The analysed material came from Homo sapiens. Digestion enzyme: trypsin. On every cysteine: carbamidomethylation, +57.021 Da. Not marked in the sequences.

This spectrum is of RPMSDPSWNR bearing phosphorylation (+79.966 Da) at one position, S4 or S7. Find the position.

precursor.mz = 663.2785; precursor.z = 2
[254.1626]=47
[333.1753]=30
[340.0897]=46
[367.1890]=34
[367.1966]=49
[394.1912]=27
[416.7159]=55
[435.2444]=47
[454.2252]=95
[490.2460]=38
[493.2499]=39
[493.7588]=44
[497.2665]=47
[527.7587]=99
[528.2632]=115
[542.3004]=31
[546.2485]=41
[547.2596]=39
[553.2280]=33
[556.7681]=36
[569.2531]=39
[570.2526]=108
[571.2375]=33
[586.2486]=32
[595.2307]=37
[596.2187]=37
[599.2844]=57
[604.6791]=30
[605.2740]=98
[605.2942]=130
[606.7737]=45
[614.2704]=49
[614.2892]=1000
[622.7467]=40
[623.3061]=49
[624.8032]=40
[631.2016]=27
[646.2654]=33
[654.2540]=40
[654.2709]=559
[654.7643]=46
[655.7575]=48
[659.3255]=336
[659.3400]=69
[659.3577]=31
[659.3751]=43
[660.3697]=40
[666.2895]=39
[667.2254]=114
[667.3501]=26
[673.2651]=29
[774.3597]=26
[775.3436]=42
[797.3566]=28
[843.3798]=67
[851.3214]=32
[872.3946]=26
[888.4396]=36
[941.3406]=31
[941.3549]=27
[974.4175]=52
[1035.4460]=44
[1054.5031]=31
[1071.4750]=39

Judged by y5+ at 659.3255, b5+ at 667.2254 and y6+ at 774.3597, the fit is to S4 and not to S7. RPMS[+79.9663]DPSWNR, modified at S4.

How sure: very strong
Fragment matches: 254.1626 -> b2+; 367.1890 -> b3-H2O+; 454.2252 -> b4-H3PO4+; 569.2531 -> b5-H3PO4+; 614.2892 -> p-H3PO4++; 654.2709 -> p-H2O++; 654.7643 -> p-NH3++; 659.3255 -> y5+; 666.2895 -> b6-H3PO4+; 667.2254 -> b5+; 774.3597 -> y6+; 843.3798 -> y7-H3PO4+; 851.3214 -> b7+; 941.3549 -> y7+; 974.4175 -> y8-H3PO4+; 1071.4750 -> y9-H3PO4+